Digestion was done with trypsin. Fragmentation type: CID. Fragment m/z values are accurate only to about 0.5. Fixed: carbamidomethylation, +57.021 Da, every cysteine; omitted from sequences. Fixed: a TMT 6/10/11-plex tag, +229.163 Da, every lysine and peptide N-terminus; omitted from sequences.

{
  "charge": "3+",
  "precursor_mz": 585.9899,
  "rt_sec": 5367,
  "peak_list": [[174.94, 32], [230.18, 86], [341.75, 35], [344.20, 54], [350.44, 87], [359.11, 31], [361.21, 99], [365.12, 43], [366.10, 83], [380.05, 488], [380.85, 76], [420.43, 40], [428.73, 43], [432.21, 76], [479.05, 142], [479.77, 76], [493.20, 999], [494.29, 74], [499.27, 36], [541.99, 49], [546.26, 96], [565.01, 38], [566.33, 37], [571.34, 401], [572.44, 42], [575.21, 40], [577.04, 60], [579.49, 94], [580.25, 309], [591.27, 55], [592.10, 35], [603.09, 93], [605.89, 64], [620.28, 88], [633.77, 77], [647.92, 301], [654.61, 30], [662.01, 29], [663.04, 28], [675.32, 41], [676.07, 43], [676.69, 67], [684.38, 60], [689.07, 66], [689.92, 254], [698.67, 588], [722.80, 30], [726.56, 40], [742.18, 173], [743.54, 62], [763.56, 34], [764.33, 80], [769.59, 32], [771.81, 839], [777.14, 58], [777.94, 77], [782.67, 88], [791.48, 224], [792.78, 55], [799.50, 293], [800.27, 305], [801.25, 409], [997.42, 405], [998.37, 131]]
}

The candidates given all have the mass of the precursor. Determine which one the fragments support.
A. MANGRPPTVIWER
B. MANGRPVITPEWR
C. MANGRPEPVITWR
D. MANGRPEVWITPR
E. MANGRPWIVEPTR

Pick C, MANGRPEPVITWR. Matching the b and y ions to the spectrum gives 16 for A, 17 for B, 20 for C, 16 for D and 14 for E.

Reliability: near certain
Annotated peaks: 997.42: y(8) | 499.27: y(8)^2 | 605.89: y(10)^2 | 432.21: b(2) | 546.26: b(3) | 603.09: b(4) | 380.05: b(5)^2 | 428.73: b(6)^2 | 493.20: b(7)^2 | 541.99: b(8)^2 | 591.27: b(9)^2 | 647.92: b(10)^2 | 791.48: b(12)^2 | 344.20: y(2)-NH3 | 782.67: b(12)-H2O^2 | 361.21: y(2) or b(1) | 698.67: y(12)^2 or b(11)^2 | 580.25: p-H2O^3 | 998.37: y(8) isotope